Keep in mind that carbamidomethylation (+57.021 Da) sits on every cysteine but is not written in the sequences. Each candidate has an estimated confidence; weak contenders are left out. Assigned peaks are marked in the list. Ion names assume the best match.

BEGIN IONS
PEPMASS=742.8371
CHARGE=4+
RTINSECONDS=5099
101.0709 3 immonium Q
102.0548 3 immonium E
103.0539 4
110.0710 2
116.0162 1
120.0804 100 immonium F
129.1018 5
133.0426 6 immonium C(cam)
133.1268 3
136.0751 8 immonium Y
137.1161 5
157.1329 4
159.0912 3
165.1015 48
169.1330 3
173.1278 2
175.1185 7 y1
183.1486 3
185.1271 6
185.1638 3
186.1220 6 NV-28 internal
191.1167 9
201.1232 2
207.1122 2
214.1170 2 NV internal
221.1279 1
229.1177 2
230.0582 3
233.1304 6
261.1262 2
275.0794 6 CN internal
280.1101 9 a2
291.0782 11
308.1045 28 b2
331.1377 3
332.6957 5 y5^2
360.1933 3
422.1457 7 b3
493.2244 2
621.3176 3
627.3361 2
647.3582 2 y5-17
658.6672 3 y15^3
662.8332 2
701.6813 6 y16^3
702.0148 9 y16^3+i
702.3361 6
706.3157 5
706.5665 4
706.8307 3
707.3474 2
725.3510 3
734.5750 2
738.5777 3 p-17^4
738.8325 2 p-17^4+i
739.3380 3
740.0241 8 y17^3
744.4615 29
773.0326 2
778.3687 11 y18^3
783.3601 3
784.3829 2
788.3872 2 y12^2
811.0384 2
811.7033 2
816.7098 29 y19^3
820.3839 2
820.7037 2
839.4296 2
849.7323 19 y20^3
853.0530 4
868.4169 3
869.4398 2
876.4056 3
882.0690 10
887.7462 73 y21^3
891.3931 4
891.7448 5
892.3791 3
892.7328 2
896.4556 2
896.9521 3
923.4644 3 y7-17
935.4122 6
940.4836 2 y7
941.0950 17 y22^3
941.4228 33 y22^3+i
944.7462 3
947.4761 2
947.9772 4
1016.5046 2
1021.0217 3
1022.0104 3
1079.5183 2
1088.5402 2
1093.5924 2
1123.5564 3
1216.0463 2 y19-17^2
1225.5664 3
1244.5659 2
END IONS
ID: FCNVDDDELREYCIQAFESFVRR (0.99)
Elemental formula: C128H190N36O42S2
Share of listed intensity explained: 58%
Bonds covered: 12 of 22
Species: Homo sapiens
Measured neutral mass: 2967.319 Da
Order not fixed by the main ion series: L9-E11, Y12-A16, F17-E18, S19-R22

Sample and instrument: The material is from Homo sapiens. Experimental condition: extract: whole proteome; method: triplex SILAC (light/medium/heavy), basic reversed-phase fractionation, Q Exactive; silac mix: light lenalidomide 1 uM, medium lenalidomide 10 uM, heavy DMSO; fraction: 15. The peptides come from proteins digested with trypsin. The method of fragmentation was HCD.